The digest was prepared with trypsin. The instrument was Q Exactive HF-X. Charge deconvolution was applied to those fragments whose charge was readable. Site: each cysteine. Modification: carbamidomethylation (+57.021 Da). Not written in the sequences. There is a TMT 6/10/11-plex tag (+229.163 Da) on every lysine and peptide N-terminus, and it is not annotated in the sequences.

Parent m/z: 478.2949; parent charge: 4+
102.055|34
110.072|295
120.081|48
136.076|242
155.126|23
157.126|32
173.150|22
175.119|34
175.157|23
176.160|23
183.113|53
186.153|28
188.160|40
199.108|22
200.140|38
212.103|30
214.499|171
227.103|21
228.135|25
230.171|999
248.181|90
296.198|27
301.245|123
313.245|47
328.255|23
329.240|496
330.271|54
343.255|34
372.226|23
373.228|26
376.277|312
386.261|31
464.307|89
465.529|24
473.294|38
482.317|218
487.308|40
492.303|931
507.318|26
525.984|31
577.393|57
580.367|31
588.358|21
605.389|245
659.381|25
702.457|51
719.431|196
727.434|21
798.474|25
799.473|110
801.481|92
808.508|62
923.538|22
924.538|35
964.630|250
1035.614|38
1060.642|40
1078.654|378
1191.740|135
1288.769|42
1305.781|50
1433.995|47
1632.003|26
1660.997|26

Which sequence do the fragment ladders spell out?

The precursor ion (m/z 478.2949, charge 4+) has a neutral mass of 1909.150 Da.

Start at 19.018 (water plus a proton) and follow the y series from the C-terminus:
y1 376.277: +357.259 = K(+229.16)
y? 1078.654: +702.377 = a stretch that the mass alone does not identify
y? 1191.740: +113.086 = L/I
y? 1305.781: +114.041 = N
Mass difference, last y ion to MH+: 604.38 = a stretch that the mass alone does not identify

Reading the b ions from the N-terminus, with a proton (1.007) as the start:
b1 329.240: +328.233 = V with the terminal +229.16
b2 492.303: +163.063 = Y
b3 605.389: +113.086 = L/I
b4 719.431: +114.042 = N

Reading, N- to C-terminus: VYLNL[702.377 Da]K (unresolved stretches are given as masses). Any L could be I.

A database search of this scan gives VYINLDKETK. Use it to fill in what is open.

- DK(+229.16)ET: calculated 702.375, observed 702.377
Its calculated mass is 1909.149 Da, and the precursor gives 1909.150.

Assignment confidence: very strong, 99%
Peak assignments:
- 230.17: intact tag
- 492.30: b_2
- 329.24: b_1
- 1078.65: y_5
- 376.28: y_1
- 605.39: b_3
- 136.08: immonium Y
- 482.32: y_4²⁺
- 719.43: b_4
- 1191.74: y_6
- 301.25: a_1
- 464.31: a_2
- 577.39: a_3
- 1305.78: y_7
- 487.31: internal KE
- 1060.64: y_5-H2O
- 473.29: internal DK
- 200.14: internal IN-CO
- 102.06: immonium E
- 228.14: internal IN
- 588.36: y_3-H2O